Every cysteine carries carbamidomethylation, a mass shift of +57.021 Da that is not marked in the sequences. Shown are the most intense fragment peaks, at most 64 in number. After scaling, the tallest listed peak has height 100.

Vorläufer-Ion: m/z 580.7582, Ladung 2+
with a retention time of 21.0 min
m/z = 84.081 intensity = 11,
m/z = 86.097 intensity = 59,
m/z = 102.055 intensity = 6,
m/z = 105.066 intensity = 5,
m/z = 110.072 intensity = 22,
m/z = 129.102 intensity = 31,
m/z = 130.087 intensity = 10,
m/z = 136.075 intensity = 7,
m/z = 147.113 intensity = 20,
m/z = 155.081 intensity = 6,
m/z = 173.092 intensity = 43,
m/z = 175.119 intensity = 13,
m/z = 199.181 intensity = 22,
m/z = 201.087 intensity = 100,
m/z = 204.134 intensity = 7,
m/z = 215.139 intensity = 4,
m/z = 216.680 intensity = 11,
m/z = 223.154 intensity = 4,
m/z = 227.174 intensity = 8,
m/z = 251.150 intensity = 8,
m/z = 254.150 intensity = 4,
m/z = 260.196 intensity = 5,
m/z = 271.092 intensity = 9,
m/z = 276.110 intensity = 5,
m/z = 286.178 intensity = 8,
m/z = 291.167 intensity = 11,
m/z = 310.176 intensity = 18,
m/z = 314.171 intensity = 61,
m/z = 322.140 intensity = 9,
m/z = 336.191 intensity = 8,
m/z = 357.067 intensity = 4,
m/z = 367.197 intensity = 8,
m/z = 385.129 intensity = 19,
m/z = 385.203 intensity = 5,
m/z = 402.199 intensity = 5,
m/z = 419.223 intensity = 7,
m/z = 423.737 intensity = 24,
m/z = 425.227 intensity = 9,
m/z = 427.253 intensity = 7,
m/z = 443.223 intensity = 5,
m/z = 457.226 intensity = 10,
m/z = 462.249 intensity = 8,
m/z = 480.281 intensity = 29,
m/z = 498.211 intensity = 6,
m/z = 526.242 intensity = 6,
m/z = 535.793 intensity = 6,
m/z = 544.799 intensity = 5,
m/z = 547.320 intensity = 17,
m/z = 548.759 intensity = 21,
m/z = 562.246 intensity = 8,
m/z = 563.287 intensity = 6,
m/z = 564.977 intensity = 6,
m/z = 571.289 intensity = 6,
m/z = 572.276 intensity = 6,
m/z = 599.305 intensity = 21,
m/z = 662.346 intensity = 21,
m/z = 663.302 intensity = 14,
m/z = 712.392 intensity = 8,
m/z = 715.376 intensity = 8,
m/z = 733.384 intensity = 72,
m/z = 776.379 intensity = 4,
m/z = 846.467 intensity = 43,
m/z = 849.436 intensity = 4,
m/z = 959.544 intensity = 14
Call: SCHLHGFM[Oxidation]R [99%]
Calculated monoisotopic mass: 1159.5015 Da
Bond coverage: 5 of 8
Labelled peaks: imm(L/I) at 86.097 | imm(H) at 110.072 | p-CH4SO++ at 548.759 | y5-CH4SO at 599.305 | b3 at 385.129 | y5 at 663.302 | y1 at 175.119 | y7++ at 457.226 | y7-CH4SO++ at 425.227 | y4-CH4SO at 462.249 | y6-CH4SO at 712.392 | b4 at 498.211 | y4 at 526.242 | y6 at 776.379

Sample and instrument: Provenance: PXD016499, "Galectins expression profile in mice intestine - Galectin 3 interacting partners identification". Source organism: Mus musculus. Experimental condition: strain: C57BL/6; material: jejunum enterocytes. Proteins were digested with trypsin. The method of fragmentation was HCD.